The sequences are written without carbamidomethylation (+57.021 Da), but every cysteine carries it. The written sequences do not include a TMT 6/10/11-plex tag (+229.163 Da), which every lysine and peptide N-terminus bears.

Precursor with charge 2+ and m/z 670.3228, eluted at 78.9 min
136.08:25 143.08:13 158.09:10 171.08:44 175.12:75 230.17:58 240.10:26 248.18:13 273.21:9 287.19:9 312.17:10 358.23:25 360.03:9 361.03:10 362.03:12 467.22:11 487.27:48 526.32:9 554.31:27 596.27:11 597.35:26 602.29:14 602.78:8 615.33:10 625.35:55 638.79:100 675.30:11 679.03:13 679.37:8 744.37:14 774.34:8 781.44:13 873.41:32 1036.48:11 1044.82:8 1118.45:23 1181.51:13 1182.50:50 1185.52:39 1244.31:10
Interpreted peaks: 175.12 (y1); 467.22 (y3); 358.23 (b1); 487.27 (b2); 615.33 (b3); 744.37 (b4); 873.41 (b5); 1036.48 (b6); 158.09 (y1-17); 136.08 (imm Y); 230.17 (tag ion)
Possible sequences:
* QEQEEYER (confidence 99%)
Theoretical neutral mass: 1338.6255 Da
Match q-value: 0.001
Source protein: Unconventional myosin-Ig (MYO1G, B0I1T2)
Measured neutral mass: 1338.631 Da
Order not fixed by the main ion series: none

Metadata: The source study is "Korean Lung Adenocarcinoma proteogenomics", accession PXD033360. Sample origin: Homo sapiens. Recorded for this sample: material: lung tissue; clinical group: never-smoker lung adenocarcinoma without EGFR or ALK alteration; extract: tryptic peptides, high-pH reversed-phase fraction, global proteome; fraction: 11. Protein digestion was performed with trypsin. Acquisition: HCD on Q Exactive.